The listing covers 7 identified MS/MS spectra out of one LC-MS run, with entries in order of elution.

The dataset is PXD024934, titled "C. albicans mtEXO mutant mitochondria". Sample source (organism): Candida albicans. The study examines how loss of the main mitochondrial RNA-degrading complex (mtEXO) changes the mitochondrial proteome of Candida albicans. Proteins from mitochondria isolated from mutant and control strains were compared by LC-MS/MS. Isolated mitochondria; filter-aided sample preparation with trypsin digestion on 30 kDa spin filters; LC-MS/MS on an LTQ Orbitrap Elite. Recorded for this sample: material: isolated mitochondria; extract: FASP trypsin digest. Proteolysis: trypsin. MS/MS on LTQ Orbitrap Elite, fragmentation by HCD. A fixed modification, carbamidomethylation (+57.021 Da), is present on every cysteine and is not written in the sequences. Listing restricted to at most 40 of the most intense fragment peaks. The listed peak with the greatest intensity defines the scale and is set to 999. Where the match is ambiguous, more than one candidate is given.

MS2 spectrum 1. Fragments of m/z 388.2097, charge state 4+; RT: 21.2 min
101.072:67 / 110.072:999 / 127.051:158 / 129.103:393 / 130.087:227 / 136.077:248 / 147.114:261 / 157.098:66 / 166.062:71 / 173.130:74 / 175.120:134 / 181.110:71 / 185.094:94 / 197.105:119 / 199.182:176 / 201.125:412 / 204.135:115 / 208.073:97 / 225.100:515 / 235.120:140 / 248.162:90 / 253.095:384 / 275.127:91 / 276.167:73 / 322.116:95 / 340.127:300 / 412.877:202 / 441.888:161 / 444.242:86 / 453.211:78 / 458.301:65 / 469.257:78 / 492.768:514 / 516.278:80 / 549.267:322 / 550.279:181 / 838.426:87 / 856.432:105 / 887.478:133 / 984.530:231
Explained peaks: 101.072 = immonium Q, 110.072 = immonium H, 129.103 = y1-H2O, 130.087 = y1-NH3, 147.114 = y1, 157.098 = internal PS-CO, 173.130 = internal IS-CO, 185.094 = internal PS, 197.105 = internal SH-CO, 199.182 = a2, 201.125 = internal IS, 204.135 = y2, 225.100 = internal SH, 253.095 = internal HD, 322.116 = internal SHD-H2O, 340.127 = internal SHD, 412.877 = y11+++, 441.888 = y12+++, 444.242 = y8++, 453.211 = internal ISHD, 469.257 = internal PSQR, 492.768 = y9++, 516.278 = y5, 550.279 = y10++, 887.478 = y8, 984.530 = y9
Candidate peptides:
1. IISHDPSQRPNTGK | 0.99

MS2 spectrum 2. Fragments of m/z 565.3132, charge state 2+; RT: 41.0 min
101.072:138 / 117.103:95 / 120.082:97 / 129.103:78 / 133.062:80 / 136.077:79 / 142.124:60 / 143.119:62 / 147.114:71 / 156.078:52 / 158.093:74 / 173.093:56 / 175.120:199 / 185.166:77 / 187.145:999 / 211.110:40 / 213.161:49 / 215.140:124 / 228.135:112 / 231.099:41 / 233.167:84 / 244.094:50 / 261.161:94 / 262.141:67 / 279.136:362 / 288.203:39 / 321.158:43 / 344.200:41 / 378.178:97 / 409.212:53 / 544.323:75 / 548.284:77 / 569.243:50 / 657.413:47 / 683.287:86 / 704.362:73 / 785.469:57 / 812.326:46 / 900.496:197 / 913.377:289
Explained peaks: 129.103 = y1-H2O, 147.114 = y1, 185.166 = a2, 213.161 = b2, 262.141 = y2, 704.362 = y8
Candidate peptides:
1. IVNVGGATGVDK | 0.90

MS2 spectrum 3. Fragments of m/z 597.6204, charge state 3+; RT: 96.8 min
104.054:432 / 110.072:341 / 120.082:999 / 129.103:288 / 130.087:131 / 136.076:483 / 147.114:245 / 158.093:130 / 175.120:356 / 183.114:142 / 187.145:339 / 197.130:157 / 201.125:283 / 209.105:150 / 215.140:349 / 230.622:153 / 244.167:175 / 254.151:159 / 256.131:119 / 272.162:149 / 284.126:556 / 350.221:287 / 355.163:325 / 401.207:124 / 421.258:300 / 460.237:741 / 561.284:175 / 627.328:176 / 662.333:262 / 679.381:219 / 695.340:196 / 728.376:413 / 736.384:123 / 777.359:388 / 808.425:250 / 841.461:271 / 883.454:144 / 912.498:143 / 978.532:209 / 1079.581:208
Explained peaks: 104.054 = immonium M, 110.072 = immonium H, 120.082 = immonium F, 158.093 = y1-NH3, 175.120 = y1, 209.105 = internal HA, 230.622 = y4++, 350.221 = b3, 421.258 = b4, 460.237 = y4, 561.284 = y5, 662.333 = y6, 736.384 = b7, 777.359 = y7, 883.454 = b8
Candidate peptides:
1. VLHAPMSFMDTTPMGR | 0.99
Another precursor seems to contribute: ITDAIFSLANK/2 at m/z 596.84, with 147.114 = y1, 215.140 = b2, 401.207 = b4, 679.381 = y6, 978.532 = y9, 1079.581 = y10

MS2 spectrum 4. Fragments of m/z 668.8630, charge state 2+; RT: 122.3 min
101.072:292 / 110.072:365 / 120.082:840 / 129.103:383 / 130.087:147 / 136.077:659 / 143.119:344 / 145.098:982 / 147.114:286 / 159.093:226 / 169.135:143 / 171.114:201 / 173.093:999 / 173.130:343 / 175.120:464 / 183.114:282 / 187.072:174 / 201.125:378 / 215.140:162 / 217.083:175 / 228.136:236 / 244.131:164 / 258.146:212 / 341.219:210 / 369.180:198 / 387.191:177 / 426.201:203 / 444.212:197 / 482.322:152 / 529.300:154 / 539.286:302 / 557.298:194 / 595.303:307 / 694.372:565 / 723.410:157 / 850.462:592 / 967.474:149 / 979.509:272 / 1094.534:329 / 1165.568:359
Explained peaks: 120.082 = immonium F, 129.103 = y1-H2O, 130.087 = y1-NH3, 147.114 = y1, 173.130 = a2, 183.114 = b2-H2O, 201.125 = b2, 369.180 = b4-NH3, 444.212 = internal NDIT, 723.410 = y6
Candidate peptides:
1. ISANDITNLFTK | 0.90
Another precursor seems to contribute: TAADEGVVSFWR/2 at m/z 669.33, with 173.093 = b2, 175.120 = y1, 244.131 = b3, 694.372 = y5, 850.462 = y7, 1094.534 = y9, 1165.568 = y10

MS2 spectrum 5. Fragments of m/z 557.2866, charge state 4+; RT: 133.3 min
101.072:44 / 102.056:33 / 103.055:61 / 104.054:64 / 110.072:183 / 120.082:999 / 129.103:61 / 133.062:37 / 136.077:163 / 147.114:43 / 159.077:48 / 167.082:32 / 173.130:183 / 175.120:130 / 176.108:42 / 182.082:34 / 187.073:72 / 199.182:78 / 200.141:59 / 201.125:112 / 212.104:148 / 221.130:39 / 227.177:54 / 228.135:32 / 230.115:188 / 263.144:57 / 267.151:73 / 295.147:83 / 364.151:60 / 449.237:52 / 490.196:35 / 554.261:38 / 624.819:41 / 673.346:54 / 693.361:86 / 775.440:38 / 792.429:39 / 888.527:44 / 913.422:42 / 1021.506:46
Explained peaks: 110.072 = immonium H, 120.082 = immonium F, 173.130 = internal LS-CO, 175.120 = y1, 199.182 = internal LL-CO, 200.141 = internal NI-CO, 201.125 = internal LS, 212.104 = internal PN, 221.130 = a2, 227.177 = internal LL, 228.135 = internal NI, 364.151 = b3, 449.237 = y11+++, 554.261 = internal PNIND, 624.819 = y10++, 673.346 = y11++, 693.361 = y5, 792.429 = y6, 1021.506 = y8
Candidate peptides:
1. FTDLLSGFPNINDVHPFHR | 0.90

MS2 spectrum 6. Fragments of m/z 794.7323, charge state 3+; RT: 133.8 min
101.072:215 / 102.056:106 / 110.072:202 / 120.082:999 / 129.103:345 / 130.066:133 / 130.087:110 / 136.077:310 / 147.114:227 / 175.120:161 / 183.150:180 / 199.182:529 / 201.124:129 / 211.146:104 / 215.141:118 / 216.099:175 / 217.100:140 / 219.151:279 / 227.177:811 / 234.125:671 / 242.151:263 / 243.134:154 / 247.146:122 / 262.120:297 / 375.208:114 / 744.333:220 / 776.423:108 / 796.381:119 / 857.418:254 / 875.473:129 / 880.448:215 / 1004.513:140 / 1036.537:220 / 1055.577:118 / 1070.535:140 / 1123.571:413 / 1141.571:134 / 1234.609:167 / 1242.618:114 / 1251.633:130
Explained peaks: 102.056 = immonium E, 110.072 = immonium H, 120.082 = immonium F, 136.077 = immonium Y, 175.120 = y1, 215.141 = internal LE-CO, 234.125 = a2, 243.134 = internal LE, 262.120 = b2, 375.208 = b3, 744.333 = y5, 857.418 = y6, 1070.535 = y8, 1141.571 = y9, 1242.618 = y10
Candidate peptides:
1. NFLEELKEHTANVLYENYR | 0.90

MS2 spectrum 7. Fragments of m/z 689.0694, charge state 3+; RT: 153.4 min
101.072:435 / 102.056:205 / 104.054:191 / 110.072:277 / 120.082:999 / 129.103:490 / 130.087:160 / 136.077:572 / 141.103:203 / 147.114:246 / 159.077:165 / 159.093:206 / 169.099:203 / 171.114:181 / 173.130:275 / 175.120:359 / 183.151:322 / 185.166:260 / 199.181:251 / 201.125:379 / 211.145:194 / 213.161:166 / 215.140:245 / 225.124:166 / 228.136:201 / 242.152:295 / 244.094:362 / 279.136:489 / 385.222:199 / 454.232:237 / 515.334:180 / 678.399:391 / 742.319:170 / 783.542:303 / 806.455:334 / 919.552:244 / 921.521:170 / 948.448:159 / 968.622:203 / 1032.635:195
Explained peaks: 101.072 = immonium Q, 136.077 = immonium Y, 175.120 = y1, 225.124 = b2-NH3, 242.152 = b2, 385.222 = y3-NH3, 454.232 = internal PLQD, 515.334 = y4, 678.399 = y5, 806.455 = y6, 919.552 = y7, 1032.635 = y8
Candidate peptides:
1. LQQPLQDPILLQYINIR | 0.90